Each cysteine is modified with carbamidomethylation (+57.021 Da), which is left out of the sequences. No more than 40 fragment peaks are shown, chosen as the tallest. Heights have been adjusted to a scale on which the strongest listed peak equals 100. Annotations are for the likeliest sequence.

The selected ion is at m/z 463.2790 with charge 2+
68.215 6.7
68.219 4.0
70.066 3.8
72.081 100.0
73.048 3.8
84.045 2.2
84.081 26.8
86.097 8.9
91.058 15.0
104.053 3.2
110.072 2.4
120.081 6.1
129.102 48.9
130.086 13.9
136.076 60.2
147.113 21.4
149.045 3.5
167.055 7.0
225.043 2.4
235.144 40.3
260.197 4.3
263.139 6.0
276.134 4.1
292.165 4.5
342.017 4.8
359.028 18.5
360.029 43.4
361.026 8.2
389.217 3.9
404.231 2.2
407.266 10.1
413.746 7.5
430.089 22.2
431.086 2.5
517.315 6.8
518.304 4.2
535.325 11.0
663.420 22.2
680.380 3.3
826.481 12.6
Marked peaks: 72.081 imm. V, 84.045 imm. Q-NH3, 84.081 imm. K-NH3, 86.097 imm. L/I, 120.081 imm. F, 129.102 y1-H2O, 130.086 y1-NH3, 136.076 imm. Y, 147.113 y1, 235.144 a2, 260.197 y2, 263.139 b2, 276.134 QF internal, 292.165 YK internal, 389.217 QFL internal, 404.231 KQF internal, 407.266 y3, 413.746 y6++, 517.315 y4-H2O, 535.325 y4, 663.420 y5, 826.481 y6
Candidates:
* VYKQFLK 0.99
Calculated monoisotopic mass: 924.5433 Da | Intensity explained: 73% | Bonds covered: 6 of 6 | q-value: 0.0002 | Protein match: Uncharacterized protein (LtaPh_2206691, A0A640KGV0) | Species: Leishmania tarentolae | Measured neutral mass: 924.543 Da | Residues the ladder does not order: none

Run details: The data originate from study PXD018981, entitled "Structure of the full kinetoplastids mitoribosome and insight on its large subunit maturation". Species listed for the study: Leishmania tarentolae and Trypanosoma cruzi cruzi. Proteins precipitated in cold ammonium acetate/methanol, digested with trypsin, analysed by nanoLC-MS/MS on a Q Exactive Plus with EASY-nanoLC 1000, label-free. The digest was prepared with trypsin.